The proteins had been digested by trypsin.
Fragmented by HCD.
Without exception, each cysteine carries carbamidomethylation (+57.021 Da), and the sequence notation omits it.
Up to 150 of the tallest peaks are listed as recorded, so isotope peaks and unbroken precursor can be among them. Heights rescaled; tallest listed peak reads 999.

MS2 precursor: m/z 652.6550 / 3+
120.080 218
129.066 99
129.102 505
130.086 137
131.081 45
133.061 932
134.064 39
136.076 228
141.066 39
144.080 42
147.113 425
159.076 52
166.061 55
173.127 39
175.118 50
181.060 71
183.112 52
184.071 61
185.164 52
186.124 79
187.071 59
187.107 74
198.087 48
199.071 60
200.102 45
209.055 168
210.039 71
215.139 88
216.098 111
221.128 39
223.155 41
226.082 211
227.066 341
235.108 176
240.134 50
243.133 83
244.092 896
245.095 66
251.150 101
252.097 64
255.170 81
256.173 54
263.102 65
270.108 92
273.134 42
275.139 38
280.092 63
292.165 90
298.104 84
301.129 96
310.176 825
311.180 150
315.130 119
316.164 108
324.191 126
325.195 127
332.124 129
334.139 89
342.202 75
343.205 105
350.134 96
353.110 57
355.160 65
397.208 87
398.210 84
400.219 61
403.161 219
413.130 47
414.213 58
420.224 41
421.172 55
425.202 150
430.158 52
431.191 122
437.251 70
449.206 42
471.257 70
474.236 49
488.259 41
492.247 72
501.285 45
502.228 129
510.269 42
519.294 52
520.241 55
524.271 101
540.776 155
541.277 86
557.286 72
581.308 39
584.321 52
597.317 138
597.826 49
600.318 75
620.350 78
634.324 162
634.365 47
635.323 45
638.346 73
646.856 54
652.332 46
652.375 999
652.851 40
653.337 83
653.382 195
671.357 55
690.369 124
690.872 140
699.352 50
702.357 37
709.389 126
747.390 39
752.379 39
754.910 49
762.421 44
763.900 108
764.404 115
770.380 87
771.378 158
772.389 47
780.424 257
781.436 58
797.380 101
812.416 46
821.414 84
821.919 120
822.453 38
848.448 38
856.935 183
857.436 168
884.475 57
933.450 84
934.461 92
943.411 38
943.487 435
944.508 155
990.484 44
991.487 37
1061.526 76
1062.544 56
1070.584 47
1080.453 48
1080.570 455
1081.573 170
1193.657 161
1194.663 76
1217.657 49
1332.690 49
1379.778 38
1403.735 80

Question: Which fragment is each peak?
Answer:
mz,ion
244.092,b2
310.176,y2
129.102,y1-H2O
943.487,y8
147.113,y1
227.066,b2-NH3
780.424,y7
136.076,imm Y
120.080,imm F
226.082,b2-H2O
856.935,y15++
235.108,internal-FS
857.436,y15++ M+1
540.776,y9++
311.180,y2 M+1
425.202,y3
690.872,y12++ M+1
597.317,y10++
130.086,y1-NH3
332.124,internal-DFS-H2O
709.389,y6
690.369,y12++
821.919,y14++ M+1
315.130,b3
764.404,y13++ M+1
216.098,a2
763.900,y13++
524.271,y4
251.150,internal-LH
129.066,internal-AG
301.129,internal-HY
350.134,internal-DFS
292.165,y2-H2O
334.139,internal-ADF
541.277,y9++ M+1
298.104,b3-NH3
821.414,y14++
186.124,internal-GK
187.107,internal-SV
437.251,internal-SVLH
245.095,b2 M+1
263.102,internal-DF
400.219,internal-GKVD
187.071,internal-AD
414.213,internal-LHY
1062.544,y9-H2O
421.172,internal-ADFS
646.856,y11++
430.158,b4
159.076,internal-AD-CO
413.130,b4-NH3
812.416,y14-H2O++
200.102,internal-QA
273.134,internal-HY-CO
420.224,internal-YAGK
223.155,internal-LH-CO

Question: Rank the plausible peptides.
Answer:
- DQADFSVLHYAGKVDYK, 99%